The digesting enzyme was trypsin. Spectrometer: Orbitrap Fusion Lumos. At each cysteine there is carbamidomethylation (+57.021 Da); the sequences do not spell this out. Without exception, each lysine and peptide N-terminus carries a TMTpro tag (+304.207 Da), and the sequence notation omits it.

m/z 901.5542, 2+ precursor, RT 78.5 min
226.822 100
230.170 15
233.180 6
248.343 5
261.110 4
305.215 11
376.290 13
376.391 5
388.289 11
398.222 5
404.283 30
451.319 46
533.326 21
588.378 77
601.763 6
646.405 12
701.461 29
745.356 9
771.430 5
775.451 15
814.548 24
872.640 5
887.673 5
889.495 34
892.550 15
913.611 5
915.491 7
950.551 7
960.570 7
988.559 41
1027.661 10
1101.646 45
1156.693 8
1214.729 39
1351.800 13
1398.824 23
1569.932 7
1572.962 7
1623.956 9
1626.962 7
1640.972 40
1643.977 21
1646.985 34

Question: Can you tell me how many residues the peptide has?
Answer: 10 amino acid residues.

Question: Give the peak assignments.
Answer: y1 +K = 451.319; y2 +H = 588.378; y3 +L = 701.461; y4 +L = 814.548; y5 +V = 913.611; y6 +N = 1027.661; y7 +E = 1156.693; y9 +EL = 1398.824; b1 +V = 404.283; b2 +E = 533.326; b3 +L = 646.405; b4 +E = 775.451; b5 +N = 889.495; b6 +V = 988.559; b7 +L = 1101.646; b8 +L = 1214.729; b9 +H = 1351.800; a1 = 376.290; a6 = 960.570; parent-H2O^2 = 892.550; whole tag = 305.215

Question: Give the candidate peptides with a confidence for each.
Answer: VELENVLLHK
Estimated confidence: 0.99
Could also be: none found

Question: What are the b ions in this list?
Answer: b1, b2, b3, b4, b5, b6, b7, b8 and b9.

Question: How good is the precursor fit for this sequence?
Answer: With a calculated m/z of 901.5552, the error comes to -1.1 ppm.

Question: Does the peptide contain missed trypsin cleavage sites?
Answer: Missed cleavages: none.

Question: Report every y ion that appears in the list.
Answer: y1, y2, y3, y4, y5, y6, y7 and y9.